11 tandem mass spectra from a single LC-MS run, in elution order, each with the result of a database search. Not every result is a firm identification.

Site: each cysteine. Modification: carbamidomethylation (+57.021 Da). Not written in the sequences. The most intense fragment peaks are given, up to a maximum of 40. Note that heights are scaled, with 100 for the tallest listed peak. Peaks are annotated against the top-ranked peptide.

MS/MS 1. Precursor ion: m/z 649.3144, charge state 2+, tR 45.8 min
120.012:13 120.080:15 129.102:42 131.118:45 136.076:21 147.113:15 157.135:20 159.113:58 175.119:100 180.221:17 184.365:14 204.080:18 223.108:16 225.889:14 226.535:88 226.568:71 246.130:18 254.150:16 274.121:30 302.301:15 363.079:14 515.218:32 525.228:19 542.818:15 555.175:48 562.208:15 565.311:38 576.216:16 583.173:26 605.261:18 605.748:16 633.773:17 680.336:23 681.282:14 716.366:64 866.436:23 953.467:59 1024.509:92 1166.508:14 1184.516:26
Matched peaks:
y1 +R 175.12
y4 +NYI 565.31
y5 +D 680.34
y7 +SV 866.44
y8 +S 953.47
y9 +A 1024.51
y10 +C 1184.52
b2 +IC 274.12
y10-18 1166.51
a2 246.13
imm(Y) 136.08
Proposed peptide: ICASSVDNYIR
How sure: high
Next best: -
Calculated mass: 1296.6132 Da; Order not fixed by the main ion series: S5-V6, N8-I10

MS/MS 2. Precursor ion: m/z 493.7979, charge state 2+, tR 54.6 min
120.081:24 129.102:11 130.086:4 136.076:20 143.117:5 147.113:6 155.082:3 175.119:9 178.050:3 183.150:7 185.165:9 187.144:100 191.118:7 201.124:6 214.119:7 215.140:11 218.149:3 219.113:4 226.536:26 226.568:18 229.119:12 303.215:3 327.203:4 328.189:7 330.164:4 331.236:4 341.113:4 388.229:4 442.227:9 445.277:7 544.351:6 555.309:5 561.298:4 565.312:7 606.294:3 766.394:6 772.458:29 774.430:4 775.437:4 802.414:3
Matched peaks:
y1 +K 147.11
y2 +A 218.15
y3 +I 331.24
y4 +N 445.28
y5 +V 544.35
y7 +DI 772.46
b2 +TI 215.14
b3 +D 330.16
y1-18 129.10
y1-17 130.09
y2-17 201.12
a2 187.14
int. VN 214.12
int. ID 229.12
int. IVN 327.20
int. DIV 328.19
int. DIVN 442.23
Proposed peptide: TIDIVNIAK
How sure: high
Next best: -
Calculated mass: 985.5808 Da; Order not fixed by the main ion series: T1-I2

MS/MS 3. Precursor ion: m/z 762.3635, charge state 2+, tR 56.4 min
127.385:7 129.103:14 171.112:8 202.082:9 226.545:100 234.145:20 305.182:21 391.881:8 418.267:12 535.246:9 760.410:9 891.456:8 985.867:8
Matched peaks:
y2 +SK 234.15
y3 +A 305.18
y4 +I 418.27
y7 +DNI 760.41
y8 +M 891.46
b2 +IG 171.11
y1-18 129.10
int. SGG 202.08
Proposed peptide: IGNSGGM(+15.99)MDNIIASK
How sure: medium
Next best: IGNSGGMM(+15.99)DNIIASK, very low
The doubt is over which residue is modified.

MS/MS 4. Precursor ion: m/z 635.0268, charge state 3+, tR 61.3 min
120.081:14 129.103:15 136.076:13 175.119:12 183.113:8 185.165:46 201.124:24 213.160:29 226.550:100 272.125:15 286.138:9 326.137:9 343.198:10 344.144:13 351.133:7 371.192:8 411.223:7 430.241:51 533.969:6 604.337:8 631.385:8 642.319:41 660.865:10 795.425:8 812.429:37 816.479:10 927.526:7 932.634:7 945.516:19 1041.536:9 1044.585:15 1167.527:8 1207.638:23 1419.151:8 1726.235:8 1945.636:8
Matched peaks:
y1 +R 175.12
y6 631.39
y8 +AN 816.48
y9 +E 945.52
y10 +V 1044.59
y11 +Y 1207.64
y12^2 +I 660.87
b2 +IV 213.16
a2 185.17
int. VGD 272.13
int. VVGD 371.19
imm(Y) 136.08
Proposed peptide: IVVGDVIYVEANTGAVKR
How sure: fairly high
Next best: -
Calculated mass: 1902.0575 Da; Order not fixed by the main ion series: I1-V2, V3-V6, A11-N12, T13-K17
Likely co-fragmented peptide: EVDIGIPDPTGR, charge 2, m/z 634.83; its peaks: b3 344.14, y4 430.24, y6 642.32, y8 812.43

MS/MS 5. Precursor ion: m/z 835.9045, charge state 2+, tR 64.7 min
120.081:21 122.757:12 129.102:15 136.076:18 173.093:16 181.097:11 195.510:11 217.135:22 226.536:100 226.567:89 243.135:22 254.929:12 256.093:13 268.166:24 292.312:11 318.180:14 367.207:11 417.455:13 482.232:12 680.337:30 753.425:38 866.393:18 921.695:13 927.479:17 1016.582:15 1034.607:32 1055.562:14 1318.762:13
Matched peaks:
y3 +GNK 318.18
y6 +SQF 680.34
b2 +AT 173.09
y1-18 129.10
b3-18 268.17
imm(F) 120.08
Proposed peptide: ATLEDSGAFVSQFGNK
How sure: low
Next best: -

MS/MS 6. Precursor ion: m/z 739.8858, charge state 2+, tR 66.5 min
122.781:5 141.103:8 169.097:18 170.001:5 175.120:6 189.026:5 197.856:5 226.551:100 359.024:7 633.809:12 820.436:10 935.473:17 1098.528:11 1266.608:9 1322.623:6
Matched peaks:
y1 +R 175.12
y6 820.44
y7 +D 935.47
y8 +Y 1098.53
y10 +PA 1266.61
y10^2 633.81
Proposed peptide: LVPAYDQFIQER
How sure: fairly high
Next best: -
Calculated mass: 1477.7565 Da; Order not fixed by the main ion series: L1-V2, P3-A4, Q7-E11

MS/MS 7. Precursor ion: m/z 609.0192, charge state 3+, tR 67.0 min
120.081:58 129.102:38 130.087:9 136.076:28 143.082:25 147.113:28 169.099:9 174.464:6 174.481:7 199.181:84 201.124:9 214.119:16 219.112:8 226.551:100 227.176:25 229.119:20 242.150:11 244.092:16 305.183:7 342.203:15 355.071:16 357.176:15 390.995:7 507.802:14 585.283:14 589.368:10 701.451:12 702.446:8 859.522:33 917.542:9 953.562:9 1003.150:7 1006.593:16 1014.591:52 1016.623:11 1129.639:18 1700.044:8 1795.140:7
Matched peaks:
y1 +K 147.11
y5 589.37
y6 +L 702.45
y8 +SQ 917.54
y9 +P 1014.59
y9^2 507.80
b2 +LI 227.18
y1-18 129.10
y1-17 130.09
a2 199.18
int. ILD 342.20
int. DLQ 357.18
Proposed peptide: LILDLQDPSQLTNVKK
How sure: fairly high
Next best: -
Calculated mass: 1824.0357 Da; Order not fixed by the main ion series: L3-D7, S9-Q10, T12-K15

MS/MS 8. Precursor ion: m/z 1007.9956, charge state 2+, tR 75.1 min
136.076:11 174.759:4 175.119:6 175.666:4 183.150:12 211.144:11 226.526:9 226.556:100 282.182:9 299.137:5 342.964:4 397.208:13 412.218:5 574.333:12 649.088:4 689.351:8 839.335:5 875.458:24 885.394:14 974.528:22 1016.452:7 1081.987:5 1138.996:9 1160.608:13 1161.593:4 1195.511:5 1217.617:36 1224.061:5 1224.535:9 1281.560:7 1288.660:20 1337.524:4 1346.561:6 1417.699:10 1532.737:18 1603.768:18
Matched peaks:
y1 +R 175.12
y5 574.33
y6 +D 689.35
y8 +SV 875.46
y9 +V 974.53
y10 +W 1160.61
y11 +G 1217.62
y12 +A 1288.66
y13 +E 1417.70
y14 +D 1532.74
y15 +A 1603.77
b3 +NSP 299.14
b4 +L 412.22
int. PL-28 183.15
int. PL 211.14
int. PLA 282.18
int. PLAD 397.21
Proposed peptide: NSPLADEAGWVSVDQGTLR
How sure: high
Next best: -
Calculated mass: 2013.9756 Da; Order not fixed by the main ion series: N1-P3, S12-V13, Q15-L18

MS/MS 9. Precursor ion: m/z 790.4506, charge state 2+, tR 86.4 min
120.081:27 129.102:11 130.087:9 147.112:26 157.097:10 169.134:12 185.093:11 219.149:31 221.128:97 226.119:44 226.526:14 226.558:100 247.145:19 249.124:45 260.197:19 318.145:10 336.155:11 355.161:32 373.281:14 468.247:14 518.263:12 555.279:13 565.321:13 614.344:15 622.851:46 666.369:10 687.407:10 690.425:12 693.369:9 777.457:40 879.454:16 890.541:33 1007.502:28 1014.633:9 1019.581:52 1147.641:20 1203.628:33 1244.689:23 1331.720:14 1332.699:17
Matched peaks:
y1 +K 147.11
y7 687.41
y10 +LTL 1014.63
y1-18 129.10
y1-17 130.09
Proposed peptide: LTSTYLTLGLADIAK
How sure: low
Next best: -
Likely co-fragmented peptide: TFSPQEISSMVLIK, charge 2, m/z 790.42; its peaks: b2 249.12, y2 260.20, b3 336.16, y3 373.28, y6 690.43, y7 777.46, y8 890.54, y9 1019.58, y10 1147.64, y11 1244.69, y12 1331.72

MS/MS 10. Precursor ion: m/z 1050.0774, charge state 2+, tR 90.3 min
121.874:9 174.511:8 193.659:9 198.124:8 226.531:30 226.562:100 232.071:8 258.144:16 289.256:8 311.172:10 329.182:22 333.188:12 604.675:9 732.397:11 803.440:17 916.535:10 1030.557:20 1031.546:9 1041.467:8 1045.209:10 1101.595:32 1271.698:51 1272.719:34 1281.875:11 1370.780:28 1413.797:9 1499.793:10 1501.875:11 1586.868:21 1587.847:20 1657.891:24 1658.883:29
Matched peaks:
y3 +GTR 333.19
y7 732.40
y8 +A 803.44
y9 +L 916.54
y10 +N 1030.56
y11 +A 1101.60
y13 +GI 1271.70
y14 +V 1370.78
y15 +E 1499.79
y16 +S 1586.87
y17 +A 1657.89
b3 +SLG 258.14
b4 +A 329.18
b4-18 311.17
y17 isotope 1658.88
Proposed peptide: SLGAIASEVGIANLATQGLGTR
How sure: high
Next best: -
Calculated mass: 2098.1382 Da; Order not fixed by the main ion series: S1-G3, G10-I11, T16-L19, G20-R22

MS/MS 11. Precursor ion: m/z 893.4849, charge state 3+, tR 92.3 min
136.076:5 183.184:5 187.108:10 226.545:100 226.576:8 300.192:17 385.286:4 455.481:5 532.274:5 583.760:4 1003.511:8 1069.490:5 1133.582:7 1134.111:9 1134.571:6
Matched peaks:
y9 1003.51
y21^2 1133.58
b2 +SV 187.11
b3 +L 300.19
imm(Y) 136.08
Proposed peptide: SVLLPYSDAALYGIVIQGADTERVK
How sure: low
Next best: -

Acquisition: Sample source (organism): Fomitopsis pinicola. Enzyme: trypsin. Measured on Orbitrap Exploris 480.